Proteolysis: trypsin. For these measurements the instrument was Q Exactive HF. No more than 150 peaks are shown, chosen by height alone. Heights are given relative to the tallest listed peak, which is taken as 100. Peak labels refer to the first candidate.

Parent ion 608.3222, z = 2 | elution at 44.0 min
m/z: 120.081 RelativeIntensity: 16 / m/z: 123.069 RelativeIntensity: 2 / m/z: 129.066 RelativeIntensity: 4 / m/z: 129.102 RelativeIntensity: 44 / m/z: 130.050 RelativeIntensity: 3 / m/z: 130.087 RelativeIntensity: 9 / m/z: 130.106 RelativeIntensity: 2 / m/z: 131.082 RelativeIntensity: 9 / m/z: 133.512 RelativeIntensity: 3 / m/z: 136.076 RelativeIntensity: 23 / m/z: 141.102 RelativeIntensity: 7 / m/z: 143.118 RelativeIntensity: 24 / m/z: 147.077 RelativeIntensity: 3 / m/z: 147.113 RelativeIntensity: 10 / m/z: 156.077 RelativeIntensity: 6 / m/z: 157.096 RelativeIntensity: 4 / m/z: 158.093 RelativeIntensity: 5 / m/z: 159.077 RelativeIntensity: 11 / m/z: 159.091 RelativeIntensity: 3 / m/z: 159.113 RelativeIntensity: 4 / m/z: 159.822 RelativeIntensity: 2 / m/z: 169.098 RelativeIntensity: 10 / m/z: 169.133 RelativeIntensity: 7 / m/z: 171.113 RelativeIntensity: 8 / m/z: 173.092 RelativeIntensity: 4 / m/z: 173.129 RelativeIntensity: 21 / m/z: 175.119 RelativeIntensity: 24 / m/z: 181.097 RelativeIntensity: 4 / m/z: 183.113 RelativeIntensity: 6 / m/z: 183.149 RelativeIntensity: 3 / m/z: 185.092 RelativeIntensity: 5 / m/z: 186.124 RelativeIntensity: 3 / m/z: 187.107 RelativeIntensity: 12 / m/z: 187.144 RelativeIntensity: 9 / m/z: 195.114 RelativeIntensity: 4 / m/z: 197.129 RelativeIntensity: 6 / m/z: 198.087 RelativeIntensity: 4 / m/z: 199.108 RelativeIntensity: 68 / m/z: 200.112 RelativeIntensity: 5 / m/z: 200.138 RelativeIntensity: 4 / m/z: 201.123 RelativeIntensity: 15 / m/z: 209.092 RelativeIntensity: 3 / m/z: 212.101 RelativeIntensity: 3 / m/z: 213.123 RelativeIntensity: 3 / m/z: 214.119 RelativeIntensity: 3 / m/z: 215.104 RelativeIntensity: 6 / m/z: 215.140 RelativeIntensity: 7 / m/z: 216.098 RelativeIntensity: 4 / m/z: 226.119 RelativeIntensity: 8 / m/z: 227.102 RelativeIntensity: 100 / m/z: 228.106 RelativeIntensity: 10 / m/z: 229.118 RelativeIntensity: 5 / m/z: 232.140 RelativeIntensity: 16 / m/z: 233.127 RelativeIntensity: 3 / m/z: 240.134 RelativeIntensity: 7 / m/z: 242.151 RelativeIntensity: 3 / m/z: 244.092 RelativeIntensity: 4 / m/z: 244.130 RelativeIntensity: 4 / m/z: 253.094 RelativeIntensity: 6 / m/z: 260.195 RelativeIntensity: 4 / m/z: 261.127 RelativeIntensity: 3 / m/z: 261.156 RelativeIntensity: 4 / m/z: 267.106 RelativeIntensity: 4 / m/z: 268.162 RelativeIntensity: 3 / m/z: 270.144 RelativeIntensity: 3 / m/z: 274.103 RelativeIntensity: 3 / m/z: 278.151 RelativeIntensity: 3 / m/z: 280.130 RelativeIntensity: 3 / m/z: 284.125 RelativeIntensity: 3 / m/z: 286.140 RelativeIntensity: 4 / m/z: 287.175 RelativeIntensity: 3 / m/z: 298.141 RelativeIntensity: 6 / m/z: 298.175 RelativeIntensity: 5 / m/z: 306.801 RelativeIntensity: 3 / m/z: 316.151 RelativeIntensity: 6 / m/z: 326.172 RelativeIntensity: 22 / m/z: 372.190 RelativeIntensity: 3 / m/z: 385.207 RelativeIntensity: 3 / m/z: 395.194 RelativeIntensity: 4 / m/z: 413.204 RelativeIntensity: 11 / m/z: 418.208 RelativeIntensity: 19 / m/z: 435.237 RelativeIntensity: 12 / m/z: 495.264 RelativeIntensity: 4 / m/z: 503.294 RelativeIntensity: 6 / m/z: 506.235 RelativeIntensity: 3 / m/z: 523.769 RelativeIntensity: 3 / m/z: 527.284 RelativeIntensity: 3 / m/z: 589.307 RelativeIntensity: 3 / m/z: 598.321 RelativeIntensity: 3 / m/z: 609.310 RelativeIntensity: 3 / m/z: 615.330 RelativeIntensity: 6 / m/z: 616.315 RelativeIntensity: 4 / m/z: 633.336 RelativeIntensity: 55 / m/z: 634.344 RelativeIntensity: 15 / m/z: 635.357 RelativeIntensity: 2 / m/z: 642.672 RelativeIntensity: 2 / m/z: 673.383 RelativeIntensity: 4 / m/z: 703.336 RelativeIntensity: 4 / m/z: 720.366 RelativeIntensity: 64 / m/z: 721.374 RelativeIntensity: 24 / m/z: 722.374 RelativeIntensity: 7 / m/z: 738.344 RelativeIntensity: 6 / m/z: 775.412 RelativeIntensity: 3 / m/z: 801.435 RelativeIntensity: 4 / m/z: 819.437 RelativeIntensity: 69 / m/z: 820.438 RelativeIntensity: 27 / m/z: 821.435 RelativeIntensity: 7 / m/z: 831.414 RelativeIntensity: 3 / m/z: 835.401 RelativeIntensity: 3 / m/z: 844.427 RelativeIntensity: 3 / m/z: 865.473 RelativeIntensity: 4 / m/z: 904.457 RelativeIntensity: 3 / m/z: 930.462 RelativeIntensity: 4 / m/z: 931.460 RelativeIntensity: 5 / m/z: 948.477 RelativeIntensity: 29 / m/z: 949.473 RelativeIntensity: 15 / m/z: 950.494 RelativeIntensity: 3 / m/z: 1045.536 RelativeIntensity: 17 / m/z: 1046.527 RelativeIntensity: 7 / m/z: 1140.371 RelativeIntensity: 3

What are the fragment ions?
175.119 (y1 +R), 435.237 (y3 +PY), 633.336 (y5 +PT), 720.366 (y6 +S), 819.437 (y7 +V), 948.477 (y8 +E), 1045.536 (y9 +P), 171.113 (b2 +GI), 268.162 (b3 +P), 158.093 (y1-NH3), 418.208 (y3-NH3), 615.330 (y5-H2O), 616.315 (y5-NH3), 703.336 (y6-NH3), 801.435 (y7-H2O), 930.462 (y8-H2O), 931.460 (y8-NH3), 143.118 (a2), 286.140 (int. SPT), 298.141 (int. EVS-H2O), 316.151 (int. EVS), 326.172 (int. PEV), 385.207 (int. VSPT), 413.204 (int. PEVS), 136.076 (immonium Y), 634.344 (y5 isotope), 721.374 (y6 isotope), 722.374 (y6 2nd isotope), 820.438 (y7 isotope), 821.435 (y7 2nd isotope), 949.473 (y8 isotope)

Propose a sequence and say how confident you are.
GIPEVSPTPYR
Confidence in the match: 99%